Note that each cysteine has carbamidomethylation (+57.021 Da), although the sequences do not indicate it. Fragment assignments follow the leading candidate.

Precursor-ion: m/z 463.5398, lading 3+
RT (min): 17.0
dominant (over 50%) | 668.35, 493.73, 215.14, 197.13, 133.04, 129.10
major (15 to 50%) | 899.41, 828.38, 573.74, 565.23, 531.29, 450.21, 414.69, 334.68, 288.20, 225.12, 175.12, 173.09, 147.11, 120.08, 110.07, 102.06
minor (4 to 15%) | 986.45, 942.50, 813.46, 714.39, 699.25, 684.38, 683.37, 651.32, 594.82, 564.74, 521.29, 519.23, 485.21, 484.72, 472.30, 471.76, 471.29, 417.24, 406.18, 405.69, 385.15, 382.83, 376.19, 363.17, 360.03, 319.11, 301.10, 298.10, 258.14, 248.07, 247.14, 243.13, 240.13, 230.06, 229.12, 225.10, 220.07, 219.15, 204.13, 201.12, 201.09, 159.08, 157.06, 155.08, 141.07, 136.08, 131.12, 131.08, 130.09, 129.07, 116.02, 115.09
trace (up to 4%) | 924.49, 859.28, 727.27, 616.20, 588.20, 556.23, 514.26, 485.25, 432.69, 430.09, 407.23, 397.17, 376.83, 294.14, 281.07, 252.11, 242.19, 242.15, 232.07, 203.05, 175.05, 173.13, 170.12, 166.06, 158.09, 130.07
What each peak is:
- 102.06: a(1)
- 110.07: imm H
- 131.08: int SA-CO
- 133.04: imm C(cam)
- 141.07: int SA-H2O
- 158.09: y(1)-NH3
- 159.08: int SA
- 175.12: y(1)
- 215.14: a(2)
- 220.07: int CS-CO
- 225.12: b(2)-H2O
- 230.06: int CS-H2O
- 232.07: int AC
- 243.13: b(2)
- 248.07: int CS
- 252.11: int HN
- 288.20: y(2)
- 298.10: int CH
- 301.10: int CSA-H2O
- 319.11: int CSA
- 334.68: y(5)^2
- 382.83: y(9)^3
- 385.15: b(3)-H2O
- 405.69: y(6)-H2O^2
- 406.18: y(6)-NH3^2
- 414.69: y(6)^2
- 417.24: y(3)
- 450.21: y(7)^2
- 484.72: y(8)-H2O^2
- 485.21: y(8)-NH3^2
- 493.73: y(8)^2
- 514.26: y(4)-NH3
- 531.29: y(4)
- 564.74: y(9)-H2O^2
- 565.23: y(9)-NH3^2
- 573.74: y(9)^2
- 651.32: y(5)-NH3
- 668.35: y(5)
- 828.38: y(6)
- 899.41: y(7)
- 986.45: y(8)
Peptide matches:
1. ELCSACHNELR	99%
Modifications: only the fixed ones
Chemical formula: C54H89N19O20S2
Precursor mass error: +0.2 ppm
Matched intensity: 62%
Backbone bonds with an ion: 9 of 10
Observed mass: 1387.598 Da
Residues whose order the peaks leave open: E1-L2

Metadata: Proteolytic enzyme: trypsin. The data come from Q Exactive HF-X.